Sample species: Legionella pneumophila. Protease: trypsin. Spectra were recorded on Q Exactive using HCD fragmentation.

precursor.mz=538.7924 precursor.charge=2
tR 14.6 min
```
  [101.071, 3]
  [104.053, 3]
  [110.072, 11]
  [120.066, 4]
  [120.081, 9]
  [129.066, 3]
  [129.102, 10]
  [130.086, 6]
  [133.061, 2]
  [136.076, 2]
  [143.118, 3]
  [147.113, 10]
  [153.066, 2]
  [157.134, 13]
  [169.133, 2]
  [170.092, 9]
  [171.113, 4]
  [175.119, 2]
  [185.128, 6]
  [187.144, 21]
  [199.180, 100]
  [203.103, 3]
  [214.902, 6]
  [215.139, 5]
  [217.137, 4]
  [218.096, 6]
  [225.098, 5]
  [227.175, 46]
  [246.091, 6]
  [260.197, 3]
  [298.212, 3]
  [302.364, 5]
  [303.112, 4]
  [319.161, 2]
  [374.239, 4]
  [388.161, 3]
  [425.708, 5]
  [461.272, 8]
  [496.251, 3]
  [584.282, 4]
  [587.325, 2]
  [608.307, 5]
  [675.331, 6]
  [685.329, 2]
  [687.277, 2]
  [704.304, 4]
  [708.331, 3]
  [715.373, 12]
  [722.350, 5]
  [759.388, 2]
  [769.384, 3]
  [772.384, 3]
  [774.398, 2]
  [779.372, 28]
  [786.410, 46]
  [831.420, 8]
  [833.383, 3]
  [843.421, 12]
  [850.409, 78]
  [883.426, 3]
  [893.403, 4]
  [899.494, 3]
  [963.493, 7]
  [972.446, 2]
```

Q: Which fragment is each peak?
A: internal-AG-CO 101.071; imm(M) 104.053; internal-AG 129.066; y1-H2O 129.102; y1-NH3 130.086; y1 147.113; internal-LA-CO 157.134; internal-LA 185.128; a2 199.180; b2 227.175; y2 260.197; b3 298.212; y3 374.239; y8++ 425.708; y4 461.272; y5 608.307; b7-H2O 685.329; y7-CH4SO 715.373; y6 722.350; y7 779.372; y8-CH4SO 786.410; y8-NH3 833.383; y8 850.409; y9-CH4SO 899.494; y9 963.493

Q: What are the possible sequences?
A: LLAGNM(ox)SNLK - 99%